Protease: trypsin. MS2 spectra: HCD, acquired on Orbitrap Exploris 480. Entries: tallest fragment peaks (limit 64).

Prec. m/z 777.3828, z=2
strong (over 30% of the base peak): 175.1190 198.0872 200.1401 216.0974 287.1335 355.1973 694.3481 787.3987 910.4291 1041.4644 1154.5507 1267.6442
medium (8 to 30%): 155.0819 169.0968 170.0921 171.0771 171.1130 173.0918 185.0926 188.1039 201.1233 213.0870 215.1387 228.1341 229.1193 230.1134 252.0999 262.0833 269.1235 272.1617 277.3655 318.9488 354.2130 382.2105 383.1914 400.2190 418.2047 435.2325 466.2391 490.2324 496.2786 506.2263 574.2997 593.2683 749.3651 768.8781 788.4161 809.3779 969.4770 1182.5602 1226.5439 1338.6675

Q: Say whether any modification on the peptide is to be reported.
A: Yes. Present: deamidation on N8.

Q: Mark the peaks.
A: 155.0819 (int(AT-H2O)) | 173.0918 (int(AT)) | 175.1190 (y1) | 185.0926 (int(SP)) | 188.1039 (a2) | 198.0872 (b2-H2O) | 216.0974 (b2) | 269.1235 (b3-H2O) | 272.1617 (int(SAI)) | 287.1335 (b3) | 382.2105 (b4-H2O) | 383.1914 (b4-NH3) | 400.2190 (b4) | 418.2047 (y3-NH3) | 435.2325 (y3) | 496.2786 (b5-NH3) | 694.3481 (y6) | 768.8781 (precursor-NH3^2+) | 809.3779 (y7) | 910.4291 (y8) | 1041.4644 (y9) | 1154.5507 (y10) | 1267.6442 (y11) | 1338.6675 (y12)

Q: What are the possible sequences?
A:
- QSAILMTN(+0.98)ATSPYR | 0.99

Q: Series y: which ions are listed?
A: y1, y3, y6, y7, y8, y9, y10, y11 and y12.

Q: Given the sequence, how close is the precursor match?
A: Against the calculated m/z of 777.3850, the error is -2.9 ppm.